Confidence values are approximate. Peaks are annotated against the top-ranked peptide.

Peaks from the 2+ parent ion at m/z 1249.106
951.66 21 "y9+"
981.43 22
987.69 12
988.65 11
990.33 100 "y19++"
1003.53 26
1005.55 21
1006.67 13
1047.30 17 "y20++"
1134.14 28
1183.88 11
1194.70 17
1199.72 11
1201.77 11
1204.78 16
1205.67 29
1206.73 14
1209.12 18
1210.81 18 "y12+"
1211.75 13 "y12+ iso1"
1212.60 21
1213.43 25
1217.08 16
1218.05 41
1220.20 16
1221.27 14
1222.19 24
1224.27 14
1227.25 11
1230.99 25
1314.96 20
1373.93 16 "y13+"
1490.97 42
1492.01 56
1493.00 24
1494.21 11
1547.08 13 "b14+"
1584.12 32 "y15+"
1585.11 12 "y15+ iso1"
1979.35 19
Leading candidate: YQINPPSNPIYTGTPDTTFAGSR
Estimated confidence: highly likely, 90%
Formula: C111H165N29O37
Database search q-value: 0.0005

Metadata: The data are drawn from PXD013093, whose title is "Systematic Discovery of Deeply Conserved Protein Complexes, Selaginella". Taxon: Selaginella moellendorffii. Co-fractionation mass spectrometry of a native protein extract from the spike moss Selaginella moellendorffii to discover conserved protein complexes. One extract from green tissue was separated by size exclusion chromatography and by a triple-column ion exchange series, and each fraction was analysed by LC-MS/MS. Experimental condition: run type: fraction series; material: green tissue; extract: native protein extract, size exclusion chromatography; fraction: SEC fraction 23. Peptides were generated by digestion with trypsin. The instrument used was Orbitrap Fusion Lumos. The fragment scans are low resolution (about ±0.5 m/z).